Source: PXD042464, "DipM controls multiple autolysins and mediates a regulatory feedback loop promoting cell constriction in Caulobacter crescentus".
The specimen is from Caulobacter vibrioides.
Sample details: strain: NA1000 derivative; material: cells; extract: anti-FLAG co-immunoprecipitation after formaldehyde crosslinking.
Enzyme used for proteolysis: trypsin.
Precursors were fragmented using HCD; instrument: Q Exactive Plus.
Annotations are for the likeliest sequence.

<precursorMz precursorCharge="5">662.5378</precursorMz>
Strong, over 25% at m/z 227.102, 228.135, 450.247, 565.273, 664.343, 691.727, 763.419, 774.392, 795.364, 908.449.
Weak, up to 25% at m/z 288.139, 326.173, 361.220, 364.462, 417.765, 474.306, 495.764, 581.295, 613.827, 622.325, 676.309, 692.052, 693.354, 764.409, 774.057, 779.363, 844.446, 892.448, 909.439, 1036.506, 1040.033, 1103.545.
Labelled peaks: 565.273 -> y5, 664.343 -> y6, 763.419 -> y7, 450.247 -> y4, 227.102 -> int(PE), 693.354 -> b18 3+, 417.765 -> b7 2+, 892.448 -> y8, 581.295 -> b15 3+, 774.057 -> b20 3+, 326.173 -> int(PEV), 474.306 -> b8 2+, 1103.545 -> y10, 361.220 -> b6 2+
Proposed sequence: KQLTHLLIYN[Ammonia-loss]NGEHPHQAQNPEVVDFAGR
Est. probability: 0.15
Close rivals: KQLTHLLIYNN[Ammonia-loss]GEHPHQAQNPEVVDFAGR, 0.15
Observed mass: 3307.653 Da